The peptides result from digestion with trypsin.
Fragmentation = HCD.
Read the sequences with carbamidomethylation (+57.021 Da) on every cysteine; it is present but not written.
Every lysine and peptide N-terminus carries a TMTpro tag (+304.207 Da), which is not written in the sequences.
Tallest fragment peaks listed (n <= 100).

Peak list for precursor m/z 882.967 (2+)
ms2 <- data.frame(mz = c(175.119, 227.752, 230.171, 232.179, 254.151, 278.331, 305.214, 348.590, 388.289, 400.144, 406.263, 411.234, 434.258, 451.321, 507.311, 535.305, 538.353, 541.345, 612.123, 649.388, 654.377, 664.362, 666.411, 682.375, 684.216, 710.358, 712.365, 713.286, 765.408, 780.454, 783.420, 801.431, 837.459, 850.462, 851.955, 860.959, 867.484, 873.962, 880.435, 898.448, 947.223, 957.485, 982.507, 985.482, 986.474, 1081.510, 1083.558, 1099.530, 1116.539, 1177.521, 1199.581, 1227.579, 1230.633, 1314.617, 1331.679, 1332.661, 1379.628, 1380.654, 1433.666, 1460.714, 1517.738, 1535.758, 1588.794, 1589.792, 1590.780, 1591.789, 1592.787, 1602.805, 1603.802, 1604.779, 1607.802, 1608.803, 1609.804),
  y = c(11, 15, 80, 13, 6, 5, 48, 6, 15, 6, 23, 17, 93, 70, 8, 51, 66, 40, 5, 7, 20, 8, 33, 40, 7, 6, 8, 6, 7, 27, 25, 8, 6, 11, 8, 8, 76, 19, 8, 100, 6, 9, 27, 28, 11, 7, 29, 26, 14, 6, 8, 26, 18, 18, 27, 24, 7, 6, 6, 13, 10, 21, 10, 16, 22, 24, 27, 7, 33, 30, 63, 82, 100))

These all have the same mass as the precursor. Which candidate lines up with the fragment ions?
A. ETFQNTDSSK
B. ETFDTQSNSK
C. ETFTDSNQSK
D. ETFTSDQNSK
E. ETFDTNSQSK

It's C: ETFTDSNQSK.

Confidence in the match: 99%
Interpreted peaks: 451.321 y1, 538.353 y2, 666.411 y3, 780.454 y4, 867.484 y5, 982.507 y6, 1083.558 y7, 1230.633 y8, 1331.679 y9, 434.258 b1, 535.305 b2, 682.375 b3, 783.420 b4, 898.448 b5, 985.482 b6, 1099.530 b7, 1227.579 b8, 1314.617 b9, 649.388 y3-NH3, 850.462 y5-NH3, 664.362 b3-H2O, 765.408 b4-H2O, 880.435 b5-H2O, 1081.510 b7-H2O, 406.263 a1, 507.311 a2, 654.377 a3, 957.485 a6, 1199.581 a8, 873.962 parent-H2O^2+, 305.214 whole tag